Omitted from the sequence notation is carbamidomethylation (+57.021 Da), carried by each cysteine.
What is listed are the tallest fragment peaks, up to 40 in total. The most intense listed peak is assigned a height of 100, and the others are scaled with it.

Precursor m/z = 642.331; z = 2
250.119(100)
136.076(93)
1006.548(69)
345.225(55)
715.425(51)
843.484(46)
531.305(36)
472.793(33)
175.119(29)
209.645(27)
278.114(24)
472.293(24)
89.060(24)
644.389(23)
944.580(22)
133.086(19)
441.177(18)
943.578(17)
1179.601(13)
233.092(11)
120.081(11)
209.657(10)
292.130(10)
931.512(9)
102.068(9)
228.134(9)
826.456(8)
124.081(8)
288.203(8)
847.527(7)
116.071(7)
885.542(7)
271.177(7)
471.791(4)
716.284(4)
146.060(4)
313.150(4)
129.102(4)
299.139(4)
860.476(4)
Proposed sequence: NYYQAIGWLR
Match confidence: almost certain, 99%
Explained intensity: 60%; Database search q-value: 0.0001; Protein match: Sll0518 protein (sll0518, Q55466); Residues: 85-94; Order not shown by the fragments: N1-Y2, G7-W8
Fragment ions: {"250.12": "a2", "136.08": "imm. Y", "1006.55": "y8", "715.43": "y6", "843.48": "y7", "531.31": "y4", "175.12": "y1", "278.11": "b2", "644.39": "y5", "441.18": "b3", "292.13": "internal YQ", "826.46": "y7-NH3", "288.20": "y2", "271.18": "y2-NH3"}

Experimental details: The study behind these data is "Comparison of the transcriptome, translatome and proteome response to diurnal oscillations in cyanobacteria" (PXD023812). Organism(s): Synechocystis sp. PCC 6803 substr. GT-I. Sample details: strain: PCC 6803 substrain GT-I; material: cells; medium: BG-11; setting: turbidostat photobioreactor, artificial day-night light regime, 7% CO2. Proteins were subjected to digestion with trypsin. The peptide ions were fragmented by HCD; the mass spectrometer was Q Exactive HF.